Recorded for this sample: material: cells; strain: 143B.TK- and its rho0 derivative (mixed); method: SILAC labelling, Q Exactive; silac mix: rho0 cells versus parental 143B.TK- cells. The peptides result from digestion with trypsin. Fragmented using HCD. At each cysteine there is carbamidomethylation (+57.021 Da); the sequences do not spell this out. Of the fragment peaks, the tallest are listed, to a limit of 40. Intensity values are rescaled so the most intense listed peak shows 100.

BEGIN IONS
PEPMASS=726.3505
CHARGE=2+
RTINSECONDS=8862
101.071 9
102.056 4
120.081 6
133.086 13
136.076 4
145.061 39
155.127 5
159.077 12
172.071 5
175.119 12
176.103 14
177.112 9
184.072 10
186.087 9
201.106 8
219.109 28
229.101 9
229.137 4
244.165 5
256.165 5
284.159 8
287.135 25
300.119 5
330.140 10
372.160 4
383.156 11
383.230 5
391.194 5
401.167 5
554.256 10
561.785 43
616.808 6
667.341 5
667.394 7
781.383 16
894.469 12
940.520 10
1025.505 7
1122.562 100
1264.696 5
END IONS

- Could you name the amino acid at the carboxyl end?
  R = arginine.

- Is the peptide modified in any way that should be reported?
  Reportable modification: yes; carbamylation on the N-terminus.

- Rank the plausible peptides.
    [Carbamyl]-TGQPMINLYTDR | 99%

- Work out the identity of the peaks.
  m/z 1122.56: y9
m/z 561.79: y9²⁺
m/z 145.06: b1
m/z 781.38: y6
m/z 894.47: y7
m/z 175.12: y1
m/z 330.14: b3
m/z 184.07: b2-H2O
m/z 554.26: y4
m/z 229.10: internal PM
m/z 101.07: Imm-Q
m/z 186.09: internal GQ
m/z 201.11: internal PM-CO
m/z 1025.51: y8
m/z 616.81: y10-H2O²⁺
m/z 667.34: y5
m/z 391.19: y3
m/z 136.08: Imm-Y

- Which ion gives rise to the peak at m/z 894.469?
  The ion y7 gives the peak at m/z 894.469; it corresponds to the last 7 residues (INLYTDR), charge 1+.

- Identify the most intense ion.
  m/z 1122.562 = y9; the last 9 residues (PMINLYTDR), charge 1+.

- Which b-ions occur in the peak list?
  b1 and b3.